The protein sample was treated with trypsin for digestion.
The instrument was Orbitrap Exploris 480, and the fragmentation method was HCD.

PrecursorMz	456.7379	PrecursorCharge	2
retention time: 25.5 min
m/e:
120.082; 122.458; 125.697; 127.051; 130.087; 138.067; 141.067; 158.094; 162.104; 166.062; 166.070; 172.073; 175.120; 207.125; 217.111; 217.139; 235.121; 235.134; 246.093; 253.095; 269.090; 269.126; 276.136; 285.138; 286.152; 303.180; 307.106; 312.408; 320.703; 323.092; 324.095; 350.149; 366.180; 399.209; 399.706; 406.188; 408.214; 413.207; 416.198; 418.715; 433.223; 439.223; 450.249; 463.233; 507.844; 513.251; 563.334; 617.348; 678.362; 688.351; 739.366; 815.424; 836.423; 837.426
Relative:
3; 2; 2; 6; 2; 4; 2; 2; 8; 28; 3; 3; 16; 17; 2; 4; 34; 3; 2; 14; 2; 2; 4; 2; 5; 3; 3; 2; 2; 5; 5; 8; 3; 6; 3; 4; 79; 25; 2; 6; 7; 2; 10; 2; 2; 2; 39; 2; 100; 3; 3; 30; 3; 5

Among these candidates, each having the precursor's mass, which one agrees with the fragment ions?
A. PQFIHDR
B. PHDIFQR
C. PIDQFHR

Which one? B, PHDIFQR. Matched b and y ions per candidate: 3 for A, 10 for B and 3 for C.

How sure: almost certain, 99%
Matched peaks: [(120.082, "immonium F"), (158.094, "y1-NH3"), (175.120, "y1"), (207.125, "a2"), (217.111, "b2-H2O"), (235.121, "b2"), (253.095, "int. HD"), (276.136, "int. FQ"), (286.152, "y2-NH3"), (303.180, "y2"), (350.149, "b3"), (366.180, "int. HDI"), (399.209, "y6-H2O²⁺"), (399.706, "y6-NH3²⁺"), (408.214, "y6²⁺"), (433.223, "y3-NH3"), (450.249, "y3"), (463.233, "b4"), (513.251, "int. HDIF"), (563.334, "y4"), (678.362, "y5"), (815.424, "y6")]